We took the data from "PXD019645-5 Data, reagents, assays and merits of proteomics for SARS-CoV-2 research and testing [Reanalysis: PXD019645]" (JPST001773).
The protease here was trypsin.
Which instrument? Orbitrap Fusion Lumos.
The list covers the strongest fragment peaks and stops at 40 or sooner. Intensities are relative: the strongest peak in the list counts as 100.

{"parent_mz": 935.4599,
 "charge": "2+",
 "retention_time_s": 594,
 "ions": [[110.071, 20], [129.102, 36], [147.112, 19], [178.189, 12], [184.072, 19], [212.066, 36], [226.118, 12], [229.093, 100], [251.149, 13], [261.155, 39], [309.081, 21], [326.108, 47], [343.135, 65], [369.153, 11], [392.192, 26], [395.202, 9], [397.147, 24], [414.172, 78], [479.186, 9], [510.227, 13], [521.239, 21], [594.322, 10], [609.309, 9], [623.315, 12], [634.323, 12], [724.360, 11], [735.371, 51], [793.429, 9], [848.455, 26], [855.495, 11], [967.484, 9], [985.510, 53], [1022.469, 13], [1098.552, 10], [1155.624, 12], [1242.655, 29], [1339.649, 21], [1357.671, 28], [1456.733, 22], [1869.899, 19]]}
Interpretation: NNNAVDSGIHLTIEMNK, probability 99%
Monoisotopic mass: 1868.9051 Da
Precursor error: +0.1 ppm
Annotated peaks: {"immonium H": 110.071, "y1-H2O": 129.102, "y1": 147.112, "b2-NH3": 212.066, "b2": 229.093, "int(IH)": 251.149, "y2": 261.155, "b3-NH3": 326.108, "b3": 343.135, "y3": 392.192, "int(SGIH)": 395.202, "b4-NH3": 397.147, "b4": 414.172, "y4": 521.239, "y5": 634.323, "y6": 735.371, "y7": 848.455, "y8-H2O": 967.484, "y8": 985.510, "b10": 1022.469, "y10": 1155.624, "y11": 1242.655, "y12-H2O": 1339.649, "y12": 1357.671, "y13": 1456.733, "parent": 1869.899}